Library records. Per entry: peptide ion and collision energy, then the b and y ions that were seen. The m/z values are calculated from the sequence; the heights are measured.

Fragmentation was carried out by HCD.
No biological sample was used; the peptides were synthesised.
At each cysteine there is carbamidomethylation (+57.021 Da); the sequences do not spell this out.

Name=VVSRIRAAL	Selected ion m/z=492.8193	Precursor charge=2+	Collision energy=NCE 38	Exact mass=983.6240
* '132.102','884' [y1]
* '199.144','905' [b2]
* '203.139','505' [y2]
* '278.184','34' [b5^2]
* '286.176','77' [b3]
* '350.235','87' [y6^2]
* '356.235','999' [b6^2]
* '393.751','296' [y7^2]
* '430.277','314' [y4]
* '442.277','322' [b4]
* '443.285','394' [y8^2]
* '543.361','642' [y5]
* '555.361','107' [b5]
* '699.462','33' [y6]
* '786.494','245' [y7]
* '885.563','42' [y8]
//

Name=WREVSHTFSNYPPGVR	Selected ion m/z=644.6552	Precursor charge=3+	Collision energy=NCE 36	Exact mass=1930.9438
* '175.119','292' [y1]
* '263.161','162' [y5^2]
* '398.198','338' [b6^2]
* '428.262','375' [y4]
* '448.722','381' [b7^2]
* '472.230','27' [b3]
* '522.257','80' [b8^2]
* '525.314','999' [y5]
* '565.773','71' [b9^2]
* '571.299','97' [b4]
* '622.794','140' [b10^2]
* '658.331','372' [b5]
* '688.378','222' [y6]
* '704.326','64' [b11^2]
* '795.389','206' [y14^2]
* '795.390','206' [b6]
* '802.421','235' [y7]
* '889.453','538' [y8]
* '1036.521','307' [y9]
* '1137.569','91' [y10]
//

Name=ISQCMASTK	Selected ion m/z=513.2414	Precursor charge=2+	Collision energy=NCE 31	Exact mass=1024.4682
* '147.113','68' [y1]
* '201.123','159' [b2]
* '248.160','52' [y2]
* '329.182','12' [b3]
* '335.193','169' [y3]
* '349.154','8' [y6^2]
* '406.230','156' [y4]
* '413.183','91' [y7^2]
* '456.699','85' [y8^2]
* '537.270','180' [y5]
* '697.301','516' [y6]
* '825.359','331' [y7]
* '912.391','999' [y8]
//

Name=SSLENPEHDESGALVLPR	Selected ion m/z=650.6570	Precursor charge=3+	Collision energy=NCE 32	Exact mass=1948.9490
* '175.071','204' [b2]
* '175.119','122' [y1]
* '272.172','268' [y2]
* '288.155','42' [b3]
* '385.256','503' [y3]
* '417.198','62' [b4]
* '484.324','731' [y4]
* '597.317','374' [y11^2]
* '597.408','418' [y5]
* '668.445','122' [y6]
* '710.365','999' [y13^2]
* '725.467','349' [y7]
* '767.386','560' [y14^2]
* '812.499','286' [y8]
* '831.908','328' [y15^2]
* '888.450','378' [y16^2]
* '931.966','40' [y17^2]
* '941.541','186' [y9]
* '1056.568','307' [y10]
* '1193.627','195' [y11]
* '1322.670','36' [y12]
* '1353.555','146' [b13]
//

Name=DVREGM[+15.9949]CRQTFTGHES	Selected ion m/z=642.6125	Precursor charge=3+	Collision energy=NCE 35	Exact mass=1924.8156
* '106.050','153' [y1]
* '215.103','61' [b2]
* '235.092','80' [y2]
* '371.204','69' [b3]
* '372.151','171' [y3]
* '429.173','65' [y4]
* '500.246','56' [b4]
* '510.721','55' [b8^2]
* '530.221','48' [y5]
* '557.268','23' [b5]
* '574.750','27' [b9^2]
* '611.767','21' [y10^2]
* '625.274','106' [b10^2]
* '677.289','37' [y6]
* '698.808','90' [b11^2]
* '749.332','84' [b12^2]
* '777.843','999' [b13^2]
* '778.337','825' [y7]
* '846.372','129' [b14^2]
//

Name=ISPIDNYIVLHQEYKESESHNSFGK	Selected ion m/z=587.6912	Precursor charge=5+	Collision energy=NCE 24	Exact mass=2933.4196
* '147.113','114' [y1]
* '201.123','928' [b2]
* '204.134','40' [y2]
* '351.203','50' [y3]
* '388.688','103' [y7^2]
* '471.553','78' [y12^3]
* '496.725','75' [y9^2]
* '552.278','121' [y5]
* '561.247','50' [y10^2]
* '602.940','295' [y15^3]
* '640.330','134' [b6]
* '640.634','337' [y16^3]
* '673.657','999' [y17^3]
* '706.826','599' [y12^2]
* '711.352','323' [y18^3]
* '765.706','147' [y19^3]
* '803.393','111' [b7]
* '803.721','106' [y20^3]
* '835.376','137' [y14^2]
* '842.063','373' [y21^3]
* '843.430','85' [b14^2]
* '879.758','131' [y22^3]
* '903.906','102' [y15^2]
//

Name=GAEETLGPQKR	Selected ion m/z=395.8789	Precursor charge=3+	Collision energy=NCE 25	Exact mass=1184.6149
* '129.066','343' [b2]
* '175.119','50' [y1]
* '216.140','4' [y3^2]
* '258.108','35' [b3]
* '264.666','43' [y4^2]
* '293.177','357' [y5^2]
* '303.214','23' [y2]
* '349.719','178' [y6^2]
* '400.243','398' [y7^2]
* '431.272','17' [y3]
* '464.764','471' [y8^2]
* '488.199','6' [b5]
* '528.325','147' [y4]
* '529.285','999' [y9^2]
* '564.804','25' [y10^2]
* '585.347','451' [y5]
* '698.431','117' [y6]
* '799.478','83' [y7]
//

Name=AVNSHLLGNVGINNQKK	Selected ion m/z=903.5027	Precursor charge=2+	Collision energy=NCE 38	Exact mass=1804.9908
* '147.113','125' [y1]
* '171.113','345' [b2]
* '275.208','500' [y2]
* '285.156','159' [b3]
* '372.188','256' [b4]
* '509.247','901' [b5]
* '517.309','105' [y4]
* '622.331','999' [b6]
* '631.352','419' [y5]
* '735.415','279' [b7]
* '801.458','423' [y7]
* '906.479','300' [b9]
* '1005.548','98' [b10]
* '1071.591','419' [y10]
* '1184.675','464' [y11]
* '1297.759','144' [y12]
//

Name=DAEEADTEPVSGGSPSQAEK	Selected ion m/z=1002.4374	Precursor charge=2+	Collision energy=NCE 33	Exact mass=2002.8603
* '147.113','26' [y1]
* '187.071','170' [b2]
* '276.155','18' [y2]
* '316.114','217' [b3]
* '347.193','70' [y3]
* '445.157','198' [b4]
* '475.251','33' [y4]
* '516.194','92' [b5]
* '562.283','18' [y5]
* '572.286','20' [y12^2]
* '631.221','44' [b6]
* '659.336','385' [y6]
* '732.268','79' [b7]
* '746.368','60' [y7]
* '803.389','75' [y8]
* '860.411','173' [y9]
* '947.443','311' [y10]
* '1046.511','48' [y11]
* '1143.564','999' [y12]
* '1272.607','90' [y13]
* '1373.654','74' [y14]
* '1488.681','93' [y15]
* '1559.718','33' [y16]
//

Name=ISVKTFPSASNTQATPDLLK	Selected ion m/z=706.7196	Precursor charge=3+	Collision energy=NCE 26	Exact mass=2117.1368
* '147.113','131' [y1]
* '201.123','119' [b2]
* '260.197','89' [y2]
* '373.281','99' [y3]
* '428.287','19' [b4]
* '430.747','17' [b8^2]
* '443.256','80' [y8^2]
* '466.266','34' [b9^2]
* '493.779','40' [y9^2]
* '509.782','69' [b10^2]
* '529.334','78' [b5]
* '550.801','22' [y10^2]
* '585.361','530' [y5]
* '594.317','88' [y11^2]
* '617.327','463' [b12^2]
* '673.352','79' [y13^2]
* '676.403','278' [b6]
* '681.357','67' [b13^2]
* '686.408','561' [y6]
* '716.875','114' [b14^2]
* '721.878','115' [y14^2]
* '757.445','999' [y7]
* '767.399','27' [b15^2]
* '815.925','35' [b16^2]
* '860.488','130' [b8]
* '885.504','444' [y8]
* '931.525','279' [b9]
* '959.518','61' [y18^2]
* '986.552','293' [y9]
* '1003.034','285' [y19^2]
* '1018.557','158' [b10]
* '1100.595','62' [y10]
* '1132.600','174' [b11]
* '1187.627','39' [y11]
//